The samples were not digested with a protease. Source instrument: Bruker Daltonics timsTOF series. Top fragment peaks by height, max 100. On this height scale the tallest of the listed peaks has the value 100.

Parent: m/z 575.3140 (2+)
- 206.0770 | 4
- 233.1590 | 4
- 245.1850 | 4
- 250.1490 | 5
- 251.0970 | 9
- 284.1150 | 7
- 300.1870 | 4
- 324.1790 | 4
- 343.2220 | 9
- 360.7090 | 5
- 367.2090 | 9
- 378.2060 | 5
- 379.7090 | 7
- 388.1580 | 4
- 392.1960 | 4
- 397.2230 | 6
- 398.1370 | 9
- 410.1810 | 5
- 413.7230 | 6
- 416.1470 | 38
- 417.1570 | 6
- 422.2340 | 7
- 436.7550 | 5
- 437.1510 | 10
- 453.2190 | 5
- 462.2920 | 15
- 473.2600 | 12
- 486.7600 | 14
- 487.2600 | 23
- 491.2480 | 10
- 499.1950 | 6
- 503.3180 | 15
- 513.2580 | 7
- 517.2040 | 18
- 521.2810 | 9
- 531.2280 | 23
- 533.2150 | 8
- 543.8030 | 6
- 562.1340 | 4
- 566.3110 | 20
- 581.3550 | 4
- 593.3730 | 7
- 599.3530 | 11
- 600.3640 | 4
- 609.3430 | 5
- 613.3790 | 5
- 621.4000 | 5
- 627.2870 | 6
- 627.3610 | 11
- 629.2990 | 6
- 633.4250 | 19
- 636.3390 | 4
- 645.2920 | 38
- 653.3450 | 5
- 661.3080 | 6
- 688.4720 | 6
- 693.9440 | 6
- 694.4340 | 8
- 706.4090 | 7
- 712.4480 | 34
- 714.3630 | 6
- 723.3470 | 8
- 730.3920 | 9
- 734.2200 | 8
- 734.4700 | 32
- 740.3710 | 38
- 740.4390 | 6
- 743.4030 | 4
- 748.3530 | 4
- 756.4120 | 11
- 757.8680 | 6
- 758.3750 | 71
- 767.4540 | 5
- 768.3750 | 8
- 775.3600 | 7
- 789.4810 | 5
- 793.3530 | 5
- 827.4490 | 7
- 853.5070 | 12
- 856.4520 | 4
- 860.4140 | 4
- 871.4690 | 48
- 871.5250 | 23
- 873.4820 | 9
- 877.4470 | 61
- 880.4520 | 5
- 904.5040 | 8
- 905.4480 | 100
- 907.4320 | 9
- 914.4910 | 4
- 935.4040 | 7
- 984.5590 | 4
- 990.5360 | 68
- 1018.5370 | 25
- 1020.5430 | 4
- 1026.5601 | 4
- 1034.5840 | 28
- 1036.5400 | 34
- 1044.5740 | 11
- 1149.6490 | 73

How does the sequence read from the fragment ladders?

With a charge of 2+, the precursor at m/z 575.3140 amounts to 1148.613 Da as a neutral molecule.

y ladder, starting at 19.018 for water plus a proton, read from the C-terminus:
y2 245.1850: +226.1672 = a mass that would fit L/I + L/I
y? 633.4250: +388.2400 = an open gap
y? 734.4700: +101.0450 = T
y? 871.5250: +137.0550 = H
y? 1034.5840: +163.0590 = Y
Whole peptide (MH+) minus the last y ion: 115.04 = D

b ions read from the N-terminal end; the starting point is a proton (1.007):
b? 416.1470: +415.1397 = an open gap
b? 517.2040: +101.0570 = T
b? 645.2920: +128.0880 = K
b? 758.3750: +113.0830 = L/I
b? 905.4480: +147.0730 = F
b? 1018.5370: +113.0890 = L/I
Remaining mass between the last b ion and MH+ - H2O: 113.07 = L/I

Record: peptide DYHTKLFLI, matched; mass 1148.623 Da, calculated. The masses do not tell L from I, so that choice is not read from the ladders.

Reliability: 99%
Explained peaks: y2 = 245.1850, a2 = 251.0970, int. HTK = 367.2090, a3 = 388.1580, b3-H2O = 398.1370, b3 = 416.1470, b3 M+1 = 417.1570, b7++ = 453.2190, b4-H2O = 499.1950, b4 = 517.2040, p-H2O++ = 566.3110, b5-H2O = 627.2870, y5 = 633.4250, b5 = 645.2920, y6 = 734.4700, b6-H2O = 740.3710, b6 = 758.3750, y7-H2O = 853.5070, y7 = 871.5250, a7 = 877.4470, b7 = 905.4480, a8 = 990.5360, b8 = 1018.5370, y8 = 1034.5840